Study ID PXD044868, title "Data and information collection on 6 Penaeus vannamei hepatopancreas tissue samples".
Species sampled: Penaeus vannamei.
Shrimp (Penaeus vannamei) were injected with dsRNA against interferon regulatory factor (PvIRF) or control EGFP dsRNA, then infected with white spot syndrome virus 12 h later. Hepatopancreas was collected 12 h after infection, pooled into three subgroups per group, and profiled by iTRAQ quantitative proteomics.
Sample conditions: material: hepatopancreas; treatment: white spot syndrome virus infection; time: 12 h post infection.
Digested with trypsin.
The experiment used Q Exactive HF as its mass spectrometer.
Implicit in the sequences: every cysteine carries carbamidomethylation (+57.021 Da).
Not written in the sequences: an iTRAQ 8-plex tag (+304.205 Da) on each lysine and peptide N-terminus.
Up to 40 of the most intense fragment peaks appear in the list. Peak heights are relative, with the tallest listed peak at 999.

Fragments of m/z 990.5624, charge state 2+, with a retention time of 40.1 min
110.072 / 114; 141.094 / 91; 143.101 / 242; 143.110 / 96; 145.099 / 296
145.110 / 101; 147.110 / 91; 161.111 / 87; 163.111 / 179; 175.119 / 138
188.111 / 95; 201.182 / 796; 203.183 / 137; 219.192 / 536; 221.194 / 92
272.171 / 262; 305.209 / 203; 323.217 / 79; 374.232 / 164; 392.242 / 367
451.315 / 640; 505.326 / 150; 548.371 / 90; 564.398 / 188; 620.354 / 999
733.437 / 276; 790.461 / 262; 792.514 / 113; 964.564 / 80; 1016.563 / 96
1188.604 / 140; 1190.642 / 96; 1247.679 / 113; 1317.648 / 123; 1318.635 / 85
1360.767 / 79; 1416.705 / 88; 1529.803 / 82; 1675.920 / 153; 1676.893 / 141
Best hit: SLDLGPEGDEVIK
Probability correct: 99%
Monoisotopic mass: 1979.1036 Da
Mass error: +3.3 ppm
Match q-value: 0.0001
Measured neutral mass: 1979.110 Da
Cleavage: one end was not made by the enzyme
Order taken from the database: P6-E7, G8-D9
Labelled peaks:
451.315,y1
564.398,y2
792.514,y4
964.564,y6
1190.642,y8
1247.679,y9
1360.767,y10
392.242,b1
505.326,b2
620.354,b3
733.437,b4
790.461,b5
1016.563,b7
1188.604,b9
1317.648,b10
1416.705,b11
1529.803,b12